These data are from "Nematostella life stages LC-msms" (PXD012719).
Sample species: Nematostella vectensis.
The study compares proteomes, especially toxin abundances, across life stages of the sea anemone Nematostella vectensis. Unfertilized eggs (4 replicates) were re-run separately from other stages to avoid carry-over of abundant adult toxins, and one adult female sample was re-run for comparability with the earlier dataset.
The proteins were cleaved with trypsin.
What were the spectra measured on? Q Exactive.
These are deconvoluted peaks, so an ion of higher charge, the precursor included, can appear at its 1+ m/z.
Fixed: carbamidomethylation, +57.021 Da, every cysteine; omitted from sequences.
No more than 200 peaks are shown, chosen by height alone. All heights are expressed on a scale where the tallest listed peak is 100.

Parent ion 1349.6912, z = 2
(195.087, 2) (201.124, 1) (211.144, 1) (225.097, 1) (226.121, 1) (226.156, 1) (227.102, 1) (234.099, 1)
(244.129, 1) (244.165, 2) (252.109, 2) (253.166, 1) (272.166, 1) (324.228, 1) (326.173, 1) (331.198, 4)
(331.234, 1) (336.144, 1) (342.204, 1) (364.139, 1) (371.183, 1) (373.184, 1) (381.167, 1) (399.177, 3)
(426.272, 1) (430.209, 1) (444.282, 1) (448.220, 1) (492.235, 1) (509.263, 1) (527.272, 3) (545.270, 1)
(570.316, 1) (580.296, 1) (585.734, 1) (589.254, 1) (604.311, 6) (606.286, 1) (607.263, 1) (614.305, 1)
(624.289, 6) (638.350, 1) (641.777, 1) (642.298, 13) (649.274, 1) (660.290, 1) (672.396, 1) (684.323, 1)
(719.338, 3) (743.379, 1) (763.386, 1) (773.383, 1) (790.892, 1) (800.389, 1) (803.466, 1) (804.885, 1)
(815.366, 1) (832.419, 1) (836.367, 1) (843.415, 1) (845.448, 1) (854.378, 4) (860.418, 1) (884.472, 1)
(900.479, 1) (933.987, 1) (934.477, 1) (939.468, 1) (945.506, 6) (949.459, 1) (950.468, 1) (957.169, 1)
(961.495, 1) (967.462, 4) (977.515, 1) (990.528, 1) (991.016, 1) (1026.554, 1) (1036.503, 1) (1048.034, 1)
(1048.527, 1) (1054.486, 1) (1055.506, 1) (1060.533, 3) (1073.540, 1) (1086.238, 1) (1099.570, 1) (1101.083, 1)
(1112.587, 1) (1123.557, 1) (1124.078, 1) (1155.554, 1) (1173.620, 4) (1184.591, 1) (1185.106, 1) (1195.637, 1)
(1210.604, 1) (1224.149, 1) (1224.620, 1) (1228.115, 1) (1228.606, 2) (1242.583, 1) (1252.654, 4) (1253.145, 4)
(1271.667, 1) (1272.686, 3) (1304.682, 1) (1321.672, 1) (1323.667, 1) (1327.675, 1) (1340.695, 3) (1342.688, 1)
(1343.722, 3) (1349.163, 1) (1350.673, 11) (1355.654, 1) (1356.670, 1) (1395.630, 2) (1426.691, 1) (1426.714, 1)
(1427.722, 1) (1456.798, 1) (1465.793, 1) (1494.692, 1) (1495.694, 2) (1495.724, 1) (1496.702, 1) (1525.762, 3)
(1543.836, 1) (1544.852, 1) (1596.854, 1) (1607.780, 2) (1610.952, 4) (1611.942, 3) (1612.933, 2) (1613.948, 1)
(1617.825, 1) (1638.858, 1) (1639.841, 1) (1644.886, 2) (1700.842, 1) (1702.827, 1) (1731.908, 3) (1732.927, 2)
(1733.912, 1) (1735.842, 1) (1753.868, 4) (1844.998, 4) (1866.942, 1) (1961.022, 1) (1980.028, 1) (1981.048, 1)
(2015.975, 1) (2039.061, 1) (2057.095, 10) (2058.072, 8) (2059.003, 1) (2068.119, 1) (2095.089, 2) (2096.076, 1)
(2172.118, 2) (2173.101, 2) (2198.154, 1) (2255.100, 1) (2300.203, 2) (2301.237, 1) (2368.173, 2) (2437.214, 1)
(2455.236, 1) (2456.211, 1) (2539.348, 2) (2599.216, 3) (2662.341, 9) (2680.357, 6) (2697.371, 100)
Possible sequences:
1. GHGFKDPDISTSLAVLDLIDCISPK: secure, 99%
Elemental formula: C119H192N30O39S
Calculated mass: 2697.3684 Da
Precursor error: -0.2 ppm
Backbone bonds with an ion: 21 of 24
Protein match: Uncharacterized protein (NEMVEDRAFT_v1g167354, A7S7E1)
Measured neutral mass: 2697.368 Da
Order taken from the database: G1-H2, P7-D8, P24-K25
Peaks accounted for:
b2 195.087
internal-IS 201.124
y2-H2O 226.156
b3-H2O 234.099
internal-KD 244.129
y2 244.165
b3 252.109
internal-PDI 326.173
y3 331.198
internal-LDL 342.204
a4 371.183
b4-H2O 381.167
b4 399.177
y4-H2O 426.272
y4 444.282
internal-GFKD 448.220
b5-H2O 509.263
b5 527.272
y5 604.311
a6 614.305
b6-H2O 624.289
b6 642.298
y6 719.338
b15++ 763.386
y7 832.419
b8-H2O 836.367
b8 854.378
b18++ 933.987
a9 939.468
y8 945.506
b9-H2O 949.459
b9-H2O isotope 950.468
b9 967.462
b19++ 990.528
b20++ 1048.034
b20++ isotope 1048.527
b10 1054.486
y9 1060.533
y10 1173.620
b22++ 1184.591
y22++ 1224.149
b23++ 1228.115
b23++ isotope 1228.606
b12 1242.583
y23++ 1252.654
y23++ isotope 1253.145
y11 1272.686
precursor-H2O++ 1340.695
y12 1343.722
b13 1355.654
b14 1426.691
y13 1456.798
b15 1525.762
y14 1543.836
y14 isotope 1544.852
b16 1638.858
y15 1644.886
y16 1731.908
b17 1753.868
y17 1844.998
b18 1866.942
b19 1980.028
b19 isotope 1981.048
y19-H2O 2039.061
y19 2057.095
y20 2172.118
b21 2255.100
y21 2300.203
b22 2368.173
b23-H2O 2437.214